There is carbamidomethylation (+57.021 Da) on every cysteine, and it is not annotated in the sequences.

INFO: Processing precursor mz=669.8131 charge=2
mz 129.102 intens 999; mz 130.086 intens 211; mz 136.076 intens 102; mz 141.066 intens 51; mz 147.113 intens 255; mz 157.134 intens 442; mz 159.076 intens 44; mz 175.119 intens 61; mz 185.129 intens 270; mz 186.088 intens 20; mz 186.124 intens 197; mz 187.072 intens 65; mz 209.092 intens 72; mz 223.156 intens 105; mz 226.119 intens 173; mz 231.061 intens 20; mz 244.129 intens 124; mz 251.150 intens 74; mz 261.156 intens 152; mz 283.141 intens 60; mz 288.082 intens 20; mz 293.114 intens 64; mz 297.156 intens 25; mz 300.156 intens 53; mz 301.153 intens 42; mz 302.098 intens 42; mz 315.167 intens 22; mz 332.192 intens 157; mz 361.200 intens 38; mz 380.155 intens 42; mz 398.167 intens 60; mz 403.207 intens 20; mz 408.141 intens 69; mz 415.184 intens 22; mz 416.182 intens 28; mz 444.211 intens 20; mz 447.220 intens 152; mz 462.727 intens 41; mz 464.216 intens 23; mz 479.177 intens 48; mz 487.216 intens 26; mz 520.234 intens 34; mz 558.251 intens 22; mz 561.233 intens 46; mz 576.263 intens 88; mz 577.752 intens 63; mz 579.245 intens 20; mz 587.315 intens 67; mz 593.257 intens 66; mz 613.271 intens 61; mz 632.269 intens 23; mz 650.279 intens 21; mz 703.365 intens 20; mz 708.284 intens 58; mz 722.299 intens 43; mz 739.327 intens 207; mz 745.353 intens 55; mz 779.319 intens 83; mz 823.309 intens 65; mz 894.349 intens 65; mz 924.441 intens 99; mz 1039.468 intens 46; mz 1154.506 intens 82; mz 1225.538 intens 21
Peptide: LADDGKYEDANK
Chance of being right: 99%
Calculated mass: 1337.6099 Da
Precursor mass error: +1.3 ppm
Intensity explained: 76%
Backbone bonds with an ion: 10 of 11
From protein: Protein-export membrane protein SecF (secF, Q73PW5)
Taxon: Treponema denticola
Observed mass: 1337.612 Da
Order not fixed by the main ion series: G5-K6
Interpreted peaks: y1-H2O 129.102, y1-NH3 130.086, imm. Y 136.076, y1 147.113, a2 157.134, internal-AD-CO 159.076, b2 185.129, internal-AN 186.088, internal-GK 186.124, internal-AD 187.072, internal-DD 231.061, y2-NH3 244.129, y2 261.156, internal-DDG 288.082, internal-YE 293.114, b3 300.156, internal-DGK 301.153, internal-ADD 302.098, y3-NH3 315.167, y3 332.192, internal-YED 408.141, b4 415.184, y4 447.220, y8^2 462.727, internal-DGKY 464.216, internal-YEDA 479.177, y9^2 520.234, y5-H2O 558.251, y5 576.263, y10^2 577.752, y11^2 613.271, y6-NH3 722.299, y6 739.327, b7-H2O 745.353, y8 924.441, y9 1039.468, y10 1154.506, y11 1225.538

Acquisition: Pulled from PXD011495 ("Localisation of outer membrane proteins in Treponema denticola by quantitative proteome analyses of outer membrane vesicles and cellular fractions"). The sample analysed here came from Treponema denticola ATCC 35405. Recorded for this sample: strain: ATCC 35405. The protease here was trypsin. Recorded on Q Exactive.